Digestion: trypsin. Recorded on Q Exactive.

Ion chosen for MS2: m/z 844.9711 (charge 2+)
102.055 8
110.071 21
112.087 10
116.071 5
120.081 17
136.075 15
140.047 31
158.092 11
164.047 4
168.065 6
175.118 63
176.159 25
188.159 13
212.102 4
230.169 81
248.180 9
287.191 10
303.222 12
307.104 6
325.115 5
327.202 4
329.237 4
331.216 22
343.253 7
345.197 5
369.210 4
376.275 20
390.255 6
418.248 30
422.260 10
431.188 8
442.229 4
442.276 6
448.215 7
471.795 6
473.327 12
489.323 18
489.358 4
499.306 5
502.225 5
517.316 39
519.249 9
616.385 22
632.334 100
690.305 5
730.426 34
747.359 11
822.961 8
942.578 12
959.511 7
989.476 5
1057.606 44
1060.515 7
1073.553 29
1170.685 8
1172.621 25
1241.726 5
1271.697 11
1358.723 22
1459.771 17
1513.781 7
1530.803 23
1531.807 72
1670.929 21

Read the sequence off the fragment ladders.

Neutral mass 1687.928 Da (precursor m/z 844.9711, 2+).

Reading the y ions from the C-terminus, with water plus a proton (19.018) as the start:
y1 175.118: +156.100 = R
y(n) 448.215: +273.097 = a mass that would fit C(+57.02) + L/I, or S + W
y(n) 519.249: +71.034 = A
y(n) 632.334: +113.085 = L/I
y(n) 747.359: +115.025 = D
y(n) 959.511: +212.152 = a mass that would fit L/I + V
y(n) 1073.553: +114.042 = N
y(n) 1172.621: +99.068 = V
y(n) 1271.697: +99.076 = V
y(n) 1358.723: +87.026 = S
Last y -> MH+ (whole peptide): 330.21 = T with the terminal +229.16

b-ion ladder, read starting at the N-terminus, from a single proton (1.007):
b1 331.216: +330.209 = T with the terminal +229.16
b2 418.248: +87.032 = S
b3 517.316: +99.068 = V
b4 616.385: +99.069 = V
b5 730.426: +114.041 = N
b7 942.578: +212.152 = a mass that would fit L/I + V
b8 1057.606: +115.028 = D
b9 1170.685: +113.079 = L/I
b10 1241.726: +71.041 = A

Sequence with mass gaps: (+229.16)-TSVVN{212.152}DLA{273.097}R. L = Leu or Ile.

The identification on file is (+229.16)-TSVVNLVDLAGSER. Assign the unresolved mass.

LV weighs 212.152, for the gap of 212.152.
GSE weighs 273.096, for the gap of 273.097.
Peptide mass: 1687.931 Da (calculated).

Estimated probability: 0.99
Fragment annotation:
immonium E	102.055
immonium R-17	112.087
y1-17	158.092
y1	175.118
cleaved tag	230.169
a1	303.222
internal VNL	327.202
b1	331.216
a2	390.255
b2	418.248
y4-17	431.188
internal NLVD	442.229
y4	448.215
a3	489.323
b3-18	499.306
y5-17	502.225
b3	517.316
y5	519.249
b4	616.385
y6	632.334
b5	730.426
y7	747.359
b7	942.578
y9	959.511
b8	1057.606
y10	1073.553
b9	1170.685
y11	1172.621
b10	1241.726
y12	1271.697
y13	1358.723